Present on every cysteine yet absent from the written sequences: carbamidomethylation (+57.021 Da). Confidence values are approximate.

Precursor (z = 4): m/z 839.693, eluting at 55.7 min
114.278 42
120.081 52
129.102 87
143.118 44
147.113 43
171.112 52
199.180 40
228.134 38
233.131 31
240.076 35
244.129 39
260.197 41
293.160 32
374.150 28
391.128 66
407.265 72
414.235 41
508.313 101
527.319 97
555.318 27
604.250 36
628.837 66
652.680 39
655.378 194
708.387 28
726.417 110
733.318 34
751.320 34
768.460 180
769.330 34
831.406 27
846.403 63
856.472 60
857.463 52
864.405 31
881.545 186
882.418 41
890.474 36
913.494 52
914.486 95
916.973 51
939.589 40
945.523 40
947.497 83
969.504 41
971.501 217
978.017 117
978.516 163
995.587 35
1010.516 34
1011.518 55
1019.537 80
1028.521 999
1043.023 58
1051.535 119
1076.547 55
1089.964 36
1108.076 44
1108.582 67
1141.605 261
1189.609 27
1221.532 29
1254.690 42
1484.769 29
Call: VADKIQLINNM(+15.99)LDKVNEM(+15.99)IIGGGMAFTFLK
Confidence: 0.99
Modifications: oxidation on M11 and oxidation on M18
Share of listed intensity explained: 78%
Bond coverage: 24 of 29
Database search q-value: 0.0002
From protein: Phosphoglycerate kinase 1 (PGK1, P00558)
Location: 217-246
Taxon: Homo sapiens
Neutral mass: 3354.743 Da
Residues whose order the peaks leave open: V1-A2, D3-K4, L12-D13, K14-V15, A25-F26
Fragment matches:
114.278 42 unassigned
120.081 52 Imm-F
129.102 87 y(1)-H2O
143.118 44 a(2)
147.113 43 y(1)
171.112 52 b(2)
199.180 40 unassigned
228.134 38 IN internal
233.131 31 unassigned
240.076 35 unassigned
244.129 39 DK internal
260.197 41 y(2)
293.160 32 unassigned
374.150 28 unassigned
391.128 66 NEM(+15.99) internal
407.265 72 y(3)
414.235 41 b(4)
508.313 101 y(4)
527.319 97 b(5)
555.318 27 b(10) 2+
604.250 36 unassigned
628.837 66 b(11) 2+
652.680 39 unassigned
655.378 194 b(6)
708.387 28 unassigned
726.417 110 y(6)
733.318 34 unassigned
751.320 34 unassigned
768.460 180 b(7)
769.330 34 unassigned
831.406 27 unassigned
846.403 63 unassigned
856.472 60 b(15) 2+
857.463 52 y(7)
864.405 31 unassigned
881.545 186 b(8)
882.418 41 unassigned
890.474 36 unassigned
913.494 52 b(16) 2+
914.486 95 y(8)
916.973 51 unassigned
939.589 40 unassigned
945.523 40 unassigned
947.497 83 unassigned
969.504 41 b(17)-NH3 2+
971.501 217 y(9)
978.017 117 b(17) 2+
978.516 163 b(17) 2+ iso1
995.587 35 b(9)
1010.516 34 y(10)-H2O
1011.518 55 unassigned
1019.537 80 unassigned
1028.521 999 y(10)
1043.023 58 b(18)-NH3 2+
1051.535 119 b(18) 2+
1076.547 55 unassigned
1089.964 36 unassigned
1108.076 44 b(19) 2+
1108.582 67 b(19) 2+ iso1
1141.605 261 y(11)
1189.609 27 unassigned
1221.532 29 unassigned
1254.690 42 y(12)
1484.769 29 b(13)

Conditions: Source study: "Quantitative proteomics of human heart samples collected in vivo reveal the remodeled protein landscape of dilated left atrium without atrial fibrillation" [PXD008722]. Sample species: Homo sapiens. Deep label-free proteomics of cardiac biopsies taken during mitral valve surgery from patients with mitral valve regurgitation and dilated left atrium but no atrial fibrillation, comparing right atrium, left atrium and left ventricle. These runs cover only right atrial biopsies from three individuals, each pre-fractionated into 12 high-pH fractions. Conditions of this sample: material: right atrium biopsy; clinical group: mitral valve regurgitation; fraction: 7. Digestion: trypsin. Measured on Q Exactive (HCD).